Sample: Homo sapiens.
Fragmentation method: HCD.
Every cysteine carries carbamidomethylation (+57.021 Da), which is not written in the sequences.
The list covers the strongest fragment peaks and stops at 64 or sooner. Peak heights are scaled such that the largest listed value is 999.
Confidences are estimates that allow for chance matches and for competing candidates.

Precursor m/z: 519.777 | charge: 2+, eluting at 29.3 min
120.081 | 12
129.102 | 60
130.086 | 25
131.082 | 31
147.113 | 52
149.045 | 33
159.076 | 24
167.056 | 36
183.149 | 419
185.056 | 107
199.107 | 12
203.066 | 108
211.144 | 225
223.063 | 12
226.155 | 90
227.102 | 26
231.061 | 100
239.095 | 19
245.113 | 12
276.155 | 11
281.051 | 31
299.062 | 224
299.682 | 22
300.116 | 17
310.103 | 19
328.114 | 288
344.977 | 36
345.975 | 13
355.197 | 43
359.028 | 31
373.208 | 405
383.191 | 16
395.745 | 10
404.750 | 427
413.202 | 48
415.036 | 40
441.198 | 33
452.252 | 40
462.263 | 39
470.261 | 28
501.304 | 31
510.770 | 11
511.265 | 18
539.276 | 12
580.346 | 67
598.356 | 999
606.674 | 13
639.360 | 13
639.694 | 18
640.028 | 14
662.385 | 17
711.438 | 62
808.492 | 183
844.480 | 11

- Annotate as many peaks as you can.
  y1 147.113
y2 276.155
y3 373.208
y4 501.304
y5 598.356
y5^2+ 299.682
y6 711.438
y7 808.492
y7^2+ 404.750
y8^2+ 462.263
b2 231.061
b3 328.114
b4 441.198
y1-18 129.102
y1-17 130.086
y3-18 355.197
y5-18 580.346
y7-18^2+ 395.745
b3-18 310.103
a2 203.066
a3 300.116
a4 413.202
prec-18^2+ 510.770
prec-17^2+ 511.265
internal PI-28 183.149
internal PE-28 199.107
internal PI 211.144
internal PK 226.155
internal PE 227.102
internal PKPE 452.252
internal PIPKPE 662.385

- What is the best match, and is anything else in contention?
    DDPIPKPEK (high, 99%)